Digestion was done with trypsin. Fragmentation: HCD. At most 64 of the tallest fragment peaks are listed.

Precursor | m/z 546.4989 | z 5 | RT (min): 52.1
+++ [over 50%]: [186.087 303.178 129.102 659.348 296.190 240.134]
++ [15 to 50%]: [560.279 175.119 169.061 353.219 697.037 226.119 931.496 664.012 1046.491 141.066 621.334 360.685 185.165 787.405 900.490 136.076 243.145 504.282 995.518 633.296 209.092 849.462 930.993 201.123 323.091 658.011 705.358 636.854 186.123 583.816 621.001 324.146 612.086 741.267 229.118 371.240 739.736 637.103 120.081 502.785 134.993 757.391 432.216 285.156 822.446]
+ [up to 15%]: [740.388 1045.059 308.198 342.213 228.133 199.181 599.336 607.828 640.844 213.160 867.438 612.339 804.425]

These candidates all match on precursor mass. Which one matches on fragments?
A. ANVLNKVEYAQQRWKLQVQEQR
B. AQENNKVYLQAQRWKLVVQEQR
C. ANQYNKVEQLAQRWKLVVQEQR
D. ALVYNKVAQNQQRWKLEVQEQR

Option A, ANVLNKVEYAQQRWKLQVQEQR. Matches (b and y ions) = 17 for A, 5 for B, 6 for C and 5 for D.

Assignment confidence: firm
Explained peaks: 186.087: b2, 303.178: y2, 659.348: y5, 560.279: y4, 175.119: y1, 169.061: b2-NH3, 697.037: y16³⁺, 931.496: y14²⁺+i, 664.012: y15³⁺, 621.334: y14³⁺+i, 185.165: internal-VL-CO, 787.405: y6, 900.490: y7, 136.076: immonium Y, 243.145: internal-NK, 995.518: y15²⁺, 849.462: y13²⁺, 930.993: y14²⁺, 201.123: internal-VE-CO, 621.001: y14³⁺, 229.118: internal-VE, 739.736: y17³⁺, 432.216: y3, 285.156: b3, 1045.059: y16²⁺, 342.213: internal-NKV, 228.133: internal-LN, 213.160: internal-VL